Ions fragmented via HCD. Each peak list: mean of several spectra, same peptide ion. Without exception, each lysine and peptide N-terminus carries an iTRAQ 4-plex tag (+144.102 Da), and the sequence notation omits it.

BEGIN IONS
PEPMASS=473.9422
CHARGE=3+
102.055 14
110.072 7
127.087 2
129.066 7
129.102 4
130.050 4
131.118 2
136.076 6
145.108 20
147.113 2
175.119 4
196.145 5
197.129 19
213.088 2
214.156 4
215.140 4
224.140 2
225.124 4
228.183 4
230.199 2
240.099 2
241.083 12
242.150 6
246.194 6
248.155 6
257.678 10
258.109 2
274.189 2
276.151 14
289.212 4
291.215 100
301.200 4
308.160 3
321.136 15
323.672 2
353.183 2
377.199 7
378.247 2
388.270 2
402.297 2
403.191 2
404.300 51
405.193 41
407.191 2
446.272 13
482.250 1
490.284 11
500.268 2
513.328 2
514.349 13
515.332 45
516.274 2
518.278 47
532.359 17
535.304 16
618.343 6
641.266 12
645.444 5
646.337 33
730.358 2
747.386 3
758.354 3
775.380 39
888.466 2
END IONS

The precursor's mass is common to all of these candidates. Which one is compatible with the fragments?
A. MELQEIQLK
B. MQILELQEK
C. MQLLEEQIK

Pick A, MELQEIQLK. The b and y ion matches total 10 for A, 2 for B and 5 for C.

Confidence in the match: secure, 99%
Interpreted peaks: 291.22 = y1 +K, 404.30 = y2 +L, 532.36 = y3 +Q, 645.44 = y4 +I, 276.15 = b1 +M, 405.19 = b2 +E, 518.28 = b3 +L, 646.34 = b4 +Q, 775.38 = b5 +E, 888.47 = b6 +I, 274.19 = y1-NH3, 514.35 = y3-H2O, 515.33 = y3-NH3, 500.27 = b3-H2O, 758.35 = b5-NH3, 248.16 = a1, 377.20 = a2, 490.28 = a3, 618.34 = a4, 747.39 = a5, 214.16 = internal LQ-CO, 240.10 = internal QE-H2O, 242.15 = internal LQ, 258.11 = internal QE, 102.06 = imm E, 145.11 = tag ion